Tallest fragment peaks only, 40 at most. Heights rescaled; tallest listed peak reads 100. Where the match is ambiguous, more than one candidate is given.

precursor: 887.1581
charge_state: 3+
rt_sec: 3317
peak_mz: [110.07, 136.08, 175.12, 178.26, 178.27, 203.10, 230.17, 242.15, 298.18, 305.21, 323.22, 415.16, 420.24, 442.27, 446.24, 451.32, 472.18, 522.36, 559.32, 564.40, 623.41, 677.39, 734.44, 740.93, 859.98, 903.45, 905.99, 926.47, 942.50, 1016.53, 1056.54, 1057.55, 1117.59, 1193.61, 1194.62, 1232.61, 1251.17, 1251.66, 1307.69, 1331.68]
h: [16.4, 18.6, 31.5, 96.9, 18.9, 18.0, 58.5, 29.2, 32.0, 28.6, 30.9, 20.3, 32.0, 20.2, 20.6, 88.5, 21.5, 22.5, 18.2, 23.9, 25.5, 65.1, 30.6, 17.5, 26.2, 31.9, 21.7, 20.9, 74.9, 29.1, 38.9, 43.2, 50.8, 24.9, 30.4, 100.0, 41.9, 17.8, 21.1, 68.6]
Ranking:
1. (+304.21)-SDK(+304.21)WIDIHNPATNEVVGR - very likely, 90%
Formula: C105[13C]14H189N29[15N]4O35 | Explained intensity: 26% | Bonds covered: 6 of 17 | Protein match: Methylmalonate-semialdehyde/malonate-semialdehyde dehydrogenase [acylating], mitochondrial (Aldh6a1, Q9EQ20) | Residues: 53-70 | Organism: Mus musculus | Observed mass: 2658.452 Da
What each peak is:
- 110.07: H immonium
- 175.12: y1
- 305.21: cleaved tag
- 559.32: y5
- 677.39: b6++
- 942.50: y9
- 1056.54: y10
- 1057.55: y10 M+1
- 1193.61: y11
- 1194.62: y11 M+1

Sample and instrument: Sampled organism(s): Mus musculus. Conditions of this sample: material: heart. The enzyme used for digestion was trypsin. Note that the data were acquired on Orbitrap Fusion Lumos with HCD fragmentation.